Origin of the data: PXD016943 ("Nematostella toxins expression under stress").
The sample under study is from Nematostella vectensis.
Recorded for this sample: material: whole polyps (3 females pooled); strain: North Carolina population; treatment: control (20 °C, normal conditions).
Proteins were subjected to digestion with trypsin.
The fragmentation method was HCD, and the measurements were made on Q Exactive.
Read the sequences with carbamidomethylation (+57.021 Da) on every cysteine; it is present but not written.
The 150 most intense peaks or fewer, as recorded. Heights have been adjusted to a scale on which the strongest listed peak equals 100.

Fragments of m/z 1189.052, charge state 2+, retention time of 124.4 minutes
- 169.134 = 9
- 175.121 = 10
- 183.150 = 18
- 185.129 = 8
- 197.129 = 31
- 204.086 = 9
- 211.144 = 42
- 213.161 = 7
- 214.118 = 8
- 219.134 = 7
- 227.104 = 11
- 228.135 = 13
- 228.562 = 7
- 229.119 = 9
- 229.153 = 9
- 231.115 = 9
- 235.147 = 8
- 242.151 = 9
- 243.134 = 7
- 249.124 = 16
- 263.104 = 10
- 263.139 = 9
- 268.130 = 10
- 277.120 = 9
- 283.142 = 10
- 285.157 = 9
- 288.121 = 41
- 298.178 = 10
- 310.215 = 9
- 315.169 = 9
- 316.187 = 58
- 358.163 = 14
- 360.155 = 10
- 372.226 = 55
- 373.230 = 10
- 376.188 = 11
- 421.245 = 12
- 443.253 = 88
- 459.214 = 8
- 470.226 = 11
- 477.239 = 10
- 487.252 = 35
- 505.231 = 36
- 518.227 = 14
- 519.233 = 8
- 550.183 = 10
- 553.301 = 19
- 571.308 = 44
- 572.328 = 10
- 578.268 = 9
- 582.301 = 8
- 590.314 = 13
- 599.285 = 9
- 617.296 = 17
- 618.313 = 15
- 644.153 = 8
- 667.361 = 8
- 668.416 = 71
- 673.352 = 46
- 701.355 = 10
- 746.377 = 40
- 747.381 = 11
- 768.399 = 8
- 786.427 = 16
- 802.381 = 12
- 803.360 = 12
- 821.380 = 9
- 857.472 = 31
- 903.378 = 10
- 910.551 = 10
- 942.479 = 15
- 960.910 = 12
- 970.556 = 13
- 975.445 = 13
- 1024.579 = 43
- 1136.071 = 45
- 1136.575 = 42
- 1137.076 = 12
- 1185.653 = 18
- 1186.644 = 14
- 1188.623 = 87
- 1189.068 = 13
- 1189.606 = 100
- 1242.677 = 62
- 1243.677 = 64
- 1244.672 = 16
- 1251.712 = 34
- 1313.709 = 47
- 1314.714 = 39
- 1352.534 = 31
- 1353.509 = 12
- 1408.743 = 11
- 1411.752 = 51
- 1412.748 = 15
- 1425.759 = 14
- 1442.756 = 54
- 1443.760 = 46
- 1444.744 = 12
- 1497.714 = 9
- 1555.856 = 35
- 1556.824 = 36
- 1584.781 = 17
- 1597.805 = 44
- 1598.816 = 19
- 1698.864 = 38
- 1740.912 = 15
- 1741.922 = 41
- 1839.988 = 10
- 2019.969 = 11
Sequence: FDDGDETWCNLNEIRPVPLS - confident, 99%
Mods: only the fixed ones; Monoisotopic mass: 2376.0692 Da; Cleavages seen: 11 of 19; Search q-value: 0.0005; Protein: Tudor domain-containing protein (NEMVEDRAFT_v1g248415, A7T0X8); Location: 271-290; Measured neutral mass: 2376.089 Da; Peptide ends: one end was not made by the enzyme
Peak annotations: y_2+ 219.134 | b_2+ 263.104 | y_3-H2O+ 298.178 | y_3+ 316.187 | b_5+ 550.183 | y_6+ 668.416 | y_8+ 910.551 | y_9+ 1024.579 | y_11+ 1251.712 | b_11+ 1353.509 | y_12+ 1411.752 | y_12+ isotope 1412.748 | y_13+ 1597.805 | y_13+ isotope 1598.816 | y_14+ 1698.864